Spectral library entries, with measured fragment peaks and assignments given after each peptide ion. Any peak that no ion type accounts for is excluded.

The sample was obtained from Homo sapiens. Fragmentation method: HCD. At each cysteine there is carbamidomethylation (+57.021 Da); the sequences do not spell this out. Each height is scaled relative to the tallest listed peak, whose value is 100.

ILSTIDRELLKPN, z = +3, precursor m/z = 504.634
-----
230.114  100 "y2"
199.181  57 "a2"
643.362  45 "b6"
928.513  20 "b8"
227.176  16 "b2"
699.904  15 "y12++"
634.849  12 "y11-NH3++"
213.088  10 "y2-NH3"
358.209  8 "y3"
691.395  7 "y12-NH3++"
1041.601  7 "b9"
900.519  6 "a8"
599.848  5 "y10++"
133.061  4 "y1"
690.900  4 "y12-H2O++"
549.323  3 "y9++"
435.265  3 "y7++"
341.183  3 "y3-NH3"
634.365  3 "y11-H2O++"
1013.610  2 "a9"
-----
P(correct): 0.99

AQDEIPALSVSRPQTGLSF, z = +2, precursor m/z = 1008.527
-----
1459.796  100 "y14"
444.174  28 "b4"
1178.618  18 "y11"
358.162  14 "internal DEI"
200.104  12 "b2"
529.262  11 "a5"
315.132  10 "b3"
992.515  10 "y9"
245.077  9 "internal DE"
749.384  7 "y7"
557.255  7 "b5"
1267.667  6 "b12"
1291.712  6 "y12"
1091.586  6 "y10"
730.399  5 "y14++"
427.146  4 "b4-NH3"
725.348  4 "b7"
539.245  4 "b5-H2O"
426.163  4 "b4-H2O"
416.176  3 "a4"
244.094  3 "internal QD"
905.486  3 "y8"
373.136  3 "internal QDE"
1442.782  3 "y14-H2O isotope"
838.434  3 "b8"
183.077  3 "b2-NH3"
1362.739  3 "y13"
253.119  3 "y2"
1441.781  2 "y14-H2O"
169.098  2 "internal PA"
298.104  2 "b3-NH3"
282.182  2 "internal IPA"
-----
P(correct): 0.99

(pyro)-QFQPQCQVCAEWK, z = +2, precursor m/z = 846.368
-----
226.118  100 "internal QP"
101.071  87 "immonium Q"
333.191  84 "y2"
653.288  63 "y10++"
231.112  61 "a2"
147.112  61 "y1"
693.301  59 "y5"
129.102  59 "y1-H2O"
387.166  55 "b3"
1080.457  52 "y8"
120.080  48 "immonium F"
259.107  45 "b2"
514.206  35 "internal QPQC"
159.091  35 "immonium W"
1306.566  34 "y10 isotope"
1305.573  34 "y10"
792.365  31 "y6"
386.147  28 "internal PQC"
130.086  27 "y1-NH3"
198.123  26 "internal QP-CO"
613.276  24 "internal PQCQV"
444.223  21 "y3-H2O"
533.269  19 "y4"
920.429  18 "y7"
361.117  17 "internal CAE"
276.133  16 "internal FQ"
596.250  16 "y9-NH3++"
644.776  14 "y10-NH3++"
289.096  14 "internal QC"
-----
P(correct): 0.99

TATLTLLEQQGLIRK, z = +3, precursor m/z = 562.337
-----
145.097  100 "a2"
129.102  62 "y1-H2O"
173.092  61 "b2"
187.144  57 "internal TL-CO"
649.895  52 "y11++"
147.113  49 "y1"
215.139  45 "internal TL"
971.564  36 "y8"
842.527  34 "y7"
130.086  34 "y1-NH3"
101.071  33 "immonium Q"
714.463  32 "y6"
586.406  28 "y5"
102.055  28 "immonium E"
197.128  26 "internal TL-H2O"
1084.652  26 "y9"
756.966  26 "y13++"
706.437  25 "y12++"
542.827  20 "y9++"
256.130  17 "b3-H2O"
599.366  16 "y10++"
303.214  16 "y2"
-----
P(correct): 0.99

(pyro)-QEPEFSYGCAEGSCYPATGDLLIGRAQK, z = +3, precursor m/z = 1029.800
-----
227.103  100 "internal EP"
1112.528  65 "y21++"
467.177  65 "b4"
670.388  44 "y13++"
559.331  42 "y5"
374.171  41 "internal PEF"
903.963  37 "y17++"
1339.767  35 "y13"
1237.584  35 "y23++"
1004.002  32 "y19++"
1194.061  31 "y22++"
614.245  28 "b5"
338.135  23 "b3"
199.108  21 "internal EP-CO"
968.486  20 "y18++"
683.267  19 "b6-H2O"
1084.018  19 "y20++"
949.777  18 "y26+++"
461.204  18 "internal PEFS"
672.416  15 "y6"
898.583  15 "y8"
136.076  14 "immonium Y"
586.247  13 "a5"
701.280  13 "b6"
120.081  11 "immonium F"
751.920  10 "y14++"
1070.629  10 "y10"
785.500  9 "y7"
147.113  9 "y1"
535.821  7 "y10++"
449.166  7 "b4-H2O"
-----
P(correct): 0.99

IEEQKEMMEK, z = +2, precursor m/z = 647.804
-----
215.140  100 "a2"
1052.479  99 "y8"
591.262  94 "y9++"
243.134  84 "b2"
129.102  64 "y1-H2O"
147.113  60 "y1"
517.737  59 "y8-H2O++"
795.374  53 "y6"
538.237  50 "y4"
667.281  48 "y5"
582.759  39 "y9-H2O++ isotope"
1181.518  37 "y9"
582.259  36 "y9-H2O++"
258.146  32 "y2-H2O"
276.156  22 "y2"
130.087  22 "y1-NH3"
407.197  19 "y3"
923.439  16 "y7"
453.711  16 "y7-NH3++"
526.742  16 "y8++"
-----
P(correct): 0.99